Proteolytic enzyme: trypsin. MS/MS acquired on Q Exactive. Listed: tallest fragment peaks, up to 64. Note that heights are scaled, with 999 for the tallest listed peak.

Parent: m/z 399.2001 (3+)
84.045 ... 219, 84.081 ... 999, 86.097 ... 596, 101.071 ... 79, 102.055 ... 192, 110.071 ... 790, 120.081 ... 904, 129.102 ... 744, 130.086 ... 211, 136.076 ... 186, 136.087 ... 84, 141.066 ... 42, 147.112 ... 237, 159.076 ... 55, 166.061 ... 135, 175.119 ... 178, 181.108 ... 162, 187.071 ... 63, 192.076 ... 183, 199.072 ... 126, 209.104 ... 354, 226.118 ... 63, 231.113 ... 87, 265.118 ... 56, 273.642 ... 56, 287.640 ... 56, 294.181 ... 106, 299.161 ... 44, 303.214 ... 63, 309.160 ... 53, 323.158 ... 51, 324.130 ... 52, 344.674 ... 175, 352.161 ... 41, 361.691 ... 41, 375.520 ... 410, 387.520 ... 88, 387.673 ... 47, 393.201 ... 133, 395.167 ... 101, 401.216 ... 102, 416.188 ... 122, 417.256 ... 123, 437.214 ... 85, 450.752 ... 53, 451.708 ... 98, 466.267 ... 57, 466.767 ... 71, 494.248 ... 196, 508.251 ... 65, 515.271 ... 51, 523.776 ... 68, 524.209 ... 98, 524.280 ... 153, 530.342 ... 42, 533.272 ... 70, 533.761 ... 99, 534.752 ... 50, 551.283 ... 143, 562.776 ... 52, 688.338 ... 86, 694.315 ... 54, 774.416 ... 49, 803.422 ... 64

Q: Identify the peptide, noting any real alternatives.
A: AHGELHEQFK
Posterior probability: 0.99

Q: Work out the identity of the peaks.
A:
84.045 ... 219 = immonium E-H2O, 84.081 ... 999 = immonium K-NH3, 86.097 ... 596 = immonium L/I, 101.071 ... 79 = immonium Q, 102.055 ... 192 = immonium E, 110.071 ... 790 = immonium H, 120.081 ... 904 = immonium F, 129.102 ... 744 = y1-H2O, 130.086 ... 211 = y1-NH3, 136.076 ... 186 = none, 136.087 ... 84 = none, 141.066 ... 42 = none, 147.112 ... 237 = y1, 159.076 ... 55 = GE-CO internal, 166.061 ... 135 = none, 175.119 ... 178 = none, 181.108 ... 162 = a2, 187.071 ... 63 = GE internal, 192.076 ... 183 = none, 199.072 ... 126 = none, 209.104 ... 354 = b2, 226.118 ... 63 = none, 231.113 ... 87 = none, 265.118 ... 56 = none, 273.642 ... 56 = none, 287.640 ... 56 = none, 294.181 ... 106 = y2, 299.161 ... 44 = none, 303.214 ... 63 = none, 309.160 ... 53 = none, 323.158 ... 51 = b6++, 324.130 ... 52 = HGE internal, 344.674 ... 175 = y5++, 352.161 ... 41 = none, 361.691 ... 41 = none, 375.520 ... 410 = y9+++, 387.520 ... 88 = none, 387.673 ... 47 = none, 393.201 ... 133 = none, 395.167 ... 101 = b4, 401.216 ... 102 = y6++, 416.188 ... 122 = none, 417.256 ... 123 = none, 437.214 ... 85 = HGEL internal, 450.752 ... 53 = none, 451.708 ... 98 = b8++, 466.267 ... 57 = none, 466.767 ... 71 = none, 494.248 ... 196 = y8++, 508.251 ... 65 = b5, 515.271 ... 51 = none, 523.776 ... 68 = none, 524.209 ... 98 = none, 524.280 ... 153 = none, 530.342 ... 42 = none, 533.272 ... 70 = y4-H2O, 533.761 ... 99 = none, 534.752 ... 50 = none, 551.283 ... 143 = y4, 562.776 ... 52 = y9++, 688.338 ... 86 = y5, 694.315 ... 54 = none, 774.416 ... 49 = none, 803.422 ... 64 = none